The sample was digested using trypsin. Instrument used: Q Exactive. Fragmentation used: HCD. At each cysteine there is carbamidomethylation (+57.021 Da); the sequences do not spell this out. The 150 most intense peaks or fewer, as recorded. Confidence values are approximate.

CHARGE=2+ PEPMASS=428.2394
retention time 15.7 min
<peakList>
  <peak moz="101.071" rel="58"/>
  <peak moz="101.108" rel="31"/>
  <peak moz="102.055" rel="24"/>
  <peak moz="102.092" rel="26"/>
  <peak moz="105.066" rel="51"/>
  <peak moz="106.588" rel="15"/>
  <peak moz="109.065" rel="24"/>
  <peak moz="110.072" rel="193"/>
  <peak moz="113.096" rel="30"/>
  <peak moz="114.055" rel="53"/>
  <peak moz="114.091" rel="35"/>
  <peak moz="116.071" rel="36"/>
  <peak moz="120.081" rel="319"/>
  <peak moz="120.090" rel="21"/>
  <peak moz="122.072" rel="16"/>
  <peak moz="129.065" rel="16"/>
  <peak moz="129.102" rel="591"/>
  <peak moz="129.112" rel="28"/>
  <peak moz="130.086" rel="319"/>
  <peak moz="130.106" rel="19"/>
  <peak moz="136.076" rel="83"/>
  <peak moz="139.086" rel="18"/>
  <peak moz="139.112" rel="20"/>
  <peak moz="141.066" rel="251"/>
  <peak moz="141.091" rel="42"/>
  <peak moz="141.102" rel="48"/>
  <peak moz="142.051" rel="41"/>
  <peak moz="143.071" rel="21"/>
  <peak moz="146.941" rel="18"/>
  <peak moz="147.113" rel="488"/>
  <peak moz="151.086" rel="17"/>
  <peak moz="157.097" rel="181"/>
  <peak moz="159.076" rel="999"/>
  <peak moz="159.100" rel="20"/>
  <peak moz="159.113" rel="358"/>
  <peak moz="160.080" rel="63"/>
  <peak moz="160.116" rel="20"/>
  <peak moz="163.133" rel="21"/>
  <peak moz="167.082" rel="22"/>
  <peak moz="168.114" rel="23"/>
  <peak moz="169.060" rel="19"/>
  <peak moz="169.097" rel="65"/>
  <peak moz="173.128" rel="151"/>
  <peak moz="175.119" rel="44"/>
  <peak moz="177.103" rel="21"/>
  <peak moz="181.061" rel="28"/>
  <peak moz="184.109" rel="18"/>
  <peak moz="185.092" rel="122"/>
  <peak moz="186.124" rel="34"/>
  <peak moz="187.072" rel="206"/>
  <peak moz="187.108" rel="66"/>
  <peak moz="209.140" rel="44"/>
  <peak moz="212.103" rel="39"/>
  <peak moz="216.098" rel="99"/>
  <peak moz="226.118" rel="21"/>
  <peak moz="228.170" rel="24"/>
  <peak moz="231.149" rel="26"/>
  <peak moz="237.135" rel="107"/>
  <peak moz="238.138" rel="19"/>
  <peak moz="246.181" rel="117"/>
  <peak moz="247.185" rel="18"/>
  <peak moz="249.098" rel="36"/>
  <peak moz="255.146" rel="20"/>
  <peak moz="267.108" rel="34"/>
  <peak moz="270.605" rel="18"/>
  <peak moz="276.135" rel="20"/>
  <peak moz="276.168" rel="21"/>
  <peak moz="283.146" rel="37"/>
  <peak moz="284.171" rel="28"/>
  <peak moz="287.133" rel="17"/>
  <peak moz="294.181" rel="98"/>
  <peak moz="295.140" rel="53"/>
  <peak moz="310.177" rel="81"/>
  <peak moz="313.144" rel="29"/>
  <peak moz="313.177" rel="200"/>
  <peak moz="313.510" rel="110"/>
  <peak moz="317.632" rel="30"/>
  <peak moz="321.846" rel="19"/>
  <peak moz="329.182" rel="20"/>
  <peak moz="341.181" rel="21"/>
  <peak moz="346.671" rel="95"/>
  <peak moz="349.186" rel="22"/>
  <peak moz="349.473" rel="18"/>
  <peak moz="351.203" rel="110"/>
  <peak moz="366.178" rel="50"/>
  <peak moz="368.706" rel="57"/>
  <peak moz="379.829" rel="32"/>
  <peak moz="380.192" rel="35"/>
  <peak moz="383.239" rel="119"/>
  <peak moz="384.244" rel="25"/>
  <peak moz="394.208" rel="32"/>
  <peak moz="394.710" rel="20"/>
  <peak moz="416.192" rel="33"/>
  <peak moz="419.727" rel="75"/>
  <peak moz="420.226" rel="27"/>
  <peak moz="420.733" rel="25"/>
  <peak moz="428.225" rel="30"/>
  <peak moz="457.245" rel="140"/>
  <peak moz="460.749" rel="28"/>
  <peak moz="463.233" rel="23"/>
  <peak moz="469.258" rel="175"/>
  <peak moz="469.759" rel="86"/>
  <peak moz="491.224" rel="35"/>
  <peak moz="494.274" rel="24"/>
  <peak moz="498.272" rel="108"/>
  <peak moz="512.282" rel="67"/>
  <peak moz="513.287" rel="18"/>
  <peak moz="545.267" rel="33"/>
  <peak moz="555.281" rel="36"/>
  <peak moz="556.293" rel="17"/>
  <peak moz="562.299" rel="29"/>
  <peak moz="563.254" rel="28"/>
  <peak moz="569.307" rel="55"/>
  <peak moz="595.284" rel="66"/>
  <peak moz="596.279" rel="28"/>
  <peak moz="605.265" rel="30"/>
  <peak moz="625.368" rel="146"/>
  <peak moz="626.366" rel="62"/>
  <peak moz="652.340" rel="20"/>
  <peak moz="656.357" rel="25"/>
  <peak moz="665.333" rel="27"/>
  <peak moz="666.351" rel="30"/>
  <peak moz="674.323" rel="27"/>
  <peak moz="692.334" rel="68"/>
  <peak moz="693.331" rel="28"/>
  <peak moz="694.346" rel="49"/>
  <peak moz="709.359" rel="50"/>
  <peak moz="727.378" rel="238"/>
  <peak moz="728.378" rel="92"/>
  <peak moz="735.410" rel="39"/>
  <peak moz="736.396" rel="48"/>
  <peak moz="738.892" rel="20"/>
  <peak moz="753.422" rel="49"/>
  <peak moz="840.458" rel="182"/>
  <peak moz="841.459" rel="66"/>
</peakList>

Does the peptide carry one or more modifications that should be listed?
Nope.

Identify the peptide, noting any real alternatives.
KGTAFGFK
Conf.: 0.99
Lower-ranked matches: -

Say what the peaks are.
* 101.108 = a1
* 120.081 = imm F
* 129.102 = y1-H2O
* 130.086 = y1-NH3
* 130.106 = y1-H2O 13C
* 147.113 = y1
* 168.114 = b2-H2O
* 169.097 = b2-NH3
* 186.124 = b2
* 276.135 = internal AFG
* 276.168 = y2-H2O
* 294.181 = y2
* 341.181 = b4-NH3
* 346.671 = b7-NH3 2+
* 351.203 = y3
* 419.727 = precursor-NH3 2+
* 420.226 = precursor-NH3 2+ 13C
* 498.272 = y4
* 545.267 = b6-NH3
* 562.299 = b6
* 569.307 = y5
* 652.340 = y6-H2O
* 692.334 = b7-NH3
* 693.331 = b7-NH3 13C
* 709.359 = b7
* 727.378 = y7
* 728.378 = y7 13C